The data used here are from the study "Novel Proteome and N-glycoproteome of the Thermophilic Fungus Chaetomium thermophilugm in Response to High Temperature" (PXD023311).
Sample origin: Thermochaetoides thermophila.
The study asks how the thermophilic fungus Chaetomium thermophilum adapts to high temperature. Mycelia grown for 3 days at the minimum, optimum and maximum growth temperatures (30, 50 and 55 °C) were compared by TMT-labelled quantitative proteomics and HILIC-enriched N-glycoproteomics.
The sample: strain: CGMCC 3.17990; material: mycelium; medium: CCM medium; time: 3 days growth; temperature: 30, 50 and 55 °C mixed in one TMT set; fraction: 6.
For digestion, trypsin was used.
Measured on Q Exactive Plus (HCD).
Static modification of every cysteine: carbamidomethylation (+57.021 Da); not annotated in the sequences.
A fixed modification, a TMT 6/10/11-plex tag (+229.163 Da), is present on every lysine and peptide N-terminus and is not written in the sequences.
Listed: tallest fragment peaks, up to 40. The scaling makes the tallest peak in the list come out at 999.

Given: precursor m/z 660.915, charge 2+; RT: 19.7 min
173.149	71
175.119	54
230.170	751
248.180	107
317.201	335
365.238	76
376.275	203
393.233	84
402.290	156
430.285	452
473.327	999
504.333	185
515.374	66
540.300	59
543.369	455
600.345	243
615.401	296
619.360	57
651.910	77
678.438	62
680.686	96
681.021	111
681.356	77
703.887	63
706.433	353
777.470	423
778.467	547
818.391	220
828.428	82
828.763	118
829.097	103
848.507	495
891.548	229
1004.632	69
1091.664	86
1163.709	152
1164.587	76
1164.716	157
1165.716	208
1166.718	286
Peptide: SIIYAAPK - 99%
Elemental formula: C57[13C]8H107N11[15N]2O15
Protein's organism: Chaetomium thermophilum
Measured neutral mass: 1319.815 Da
Ion assignments: 376.275 = y1; 473.327 = y2; 615.401 = y4; 778.467 = y5; 891.548 = y6; 1004.632 = y7; 317.201 = b1; 430.285 = b2; 543.369 = b3; 706.433 = b4; 777.470 = b5; 848.507 = b6; 402.290 = a2; 515.374 = a3; 678.438 = a4; 651.910 = prec-H2O^2+; 230.170 = tag ion